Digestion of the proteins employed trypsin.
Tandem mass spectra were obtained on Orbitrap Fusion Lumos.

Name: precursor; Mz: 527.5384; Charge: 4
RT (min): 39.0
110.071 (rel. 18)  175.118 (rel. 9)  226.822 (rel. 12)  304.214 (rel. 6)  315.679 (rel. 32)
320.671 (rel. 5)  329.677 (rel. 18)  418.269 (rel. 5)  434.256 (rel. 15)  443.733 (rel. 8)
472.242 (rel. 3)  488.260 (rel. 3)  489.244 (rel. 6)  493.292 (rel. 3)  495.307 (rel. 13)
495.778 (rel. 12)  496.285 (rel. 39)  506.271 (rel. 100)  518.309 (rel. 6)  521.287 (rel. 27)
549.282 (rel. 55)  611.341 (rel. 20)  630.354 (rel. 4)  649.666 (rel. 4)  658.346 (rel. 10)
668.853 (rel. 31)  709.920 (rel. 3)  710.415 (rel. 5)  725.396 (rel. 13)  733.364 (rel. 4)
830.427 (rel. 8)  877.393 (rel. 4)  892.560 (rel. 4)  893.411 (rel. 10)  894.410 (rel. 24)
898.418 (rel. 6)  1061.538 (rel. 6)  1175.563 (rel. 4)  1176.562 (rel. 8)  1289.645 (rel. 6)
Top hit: (tmtpro)-ESHLN(deam)GEAEVEK(tmtpro)R - 99%
Modifications: a TMTpro tag on the N-terminus, deamidation on N5 and a TMTpro tag on K12; Molecular formula: C77[13C]14H149N21[15N]4O31; Mass error: +2.0 ppm; Intensity explained: 35%; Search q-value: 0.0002; Measured neutral mass: 2106.124 Da; Residues whose order the peaks leave open: A8-E9, V10-E11
What each peak is: 110.071: immonium H, 175.118: y1, 304.214: y2^2, 320.671: b3-H2O^2, 329.677: b3^2, 418.269: y4^2, 434.256: b1, 443.733: b5^2, 472.242: b6^2, 493.292: a2, 518.309: y6^2, 521.287: b2, 611.341: y8^2, 630.354: a3, 658.346: b3, 668.853: y9^2, 725.396: y10^2